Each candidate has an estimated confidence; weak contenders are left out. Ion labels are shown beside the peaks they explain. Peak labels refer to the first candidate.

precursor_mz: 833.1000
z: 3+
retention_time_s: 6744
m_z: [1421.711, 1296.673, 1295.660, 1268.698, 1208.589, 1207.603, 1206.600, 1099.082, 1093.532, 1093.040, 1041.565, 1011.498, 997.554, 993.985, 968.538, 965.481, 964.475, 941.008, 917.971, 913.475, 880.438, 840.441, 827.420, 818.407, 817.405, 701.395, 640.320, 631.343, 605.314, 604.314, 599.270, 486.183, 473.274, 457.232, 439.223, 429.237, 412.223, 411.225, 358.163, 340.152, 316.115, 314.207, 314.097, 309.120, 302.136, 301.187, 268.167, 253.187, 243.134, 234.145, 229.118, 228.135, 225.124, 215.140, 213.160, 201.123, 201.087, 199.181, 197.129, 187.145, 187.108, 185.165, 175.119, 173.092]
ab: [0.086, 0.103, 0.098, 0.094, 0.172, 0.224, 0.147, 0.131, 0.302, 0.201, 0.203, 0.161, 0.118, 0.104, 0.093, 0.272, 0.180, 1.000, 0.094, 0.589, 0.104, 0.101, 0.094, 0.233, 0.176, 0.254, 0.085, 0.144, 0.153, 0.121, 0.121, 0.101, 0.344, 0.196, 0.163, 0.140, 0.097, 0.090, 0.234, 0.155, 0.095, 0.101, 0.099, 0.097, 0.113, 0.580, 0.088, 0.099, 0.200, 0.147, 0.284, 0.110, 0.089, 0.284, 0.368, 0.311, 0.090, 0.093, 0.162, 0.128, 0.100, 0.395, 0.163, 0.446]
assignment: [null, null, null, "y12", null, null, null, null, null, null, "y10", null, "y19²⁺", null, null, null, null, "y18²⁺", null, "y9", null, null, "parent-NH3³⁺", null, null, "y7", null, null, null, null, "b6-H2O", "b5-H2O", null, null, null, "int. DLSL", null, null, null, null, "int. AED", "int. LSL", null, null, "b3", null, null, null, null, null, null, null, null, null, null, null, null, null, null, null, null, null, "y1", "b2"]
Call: TAEDSLPSDLSLNLKPDTPALSGR
Probability correct: 90%
Other candidates: -
Elemental formula: C106H177N29O40; Monoisotopic mass: 2496.2708 Da; Explained intensity: 30%; Cleavages seen: 9 of 23; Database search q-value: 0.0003; Source protein: Zinc finger FYVE domain-containing protein (Zfyve9, A2A8R0); Position in protein: 324-347; Order taken from the database: T1-A2, D4-S5, P7-L12, N13-L14, P16-D17, T18-G23

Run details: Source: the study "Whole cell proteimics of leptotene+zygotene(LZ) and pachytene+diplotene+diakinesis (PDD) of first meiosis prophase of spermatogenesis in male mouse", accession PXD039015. Biological source: Mus musculus. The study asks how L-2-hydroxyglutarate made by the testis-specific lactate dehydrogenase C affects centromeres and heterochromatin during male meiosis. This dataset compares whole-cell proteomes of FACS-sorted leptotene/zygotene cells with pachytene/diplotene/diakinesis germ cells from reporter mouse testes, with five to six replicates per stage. Proteolysis was carried out with trypsin. Instrument: Q Exactive Plus, HCD.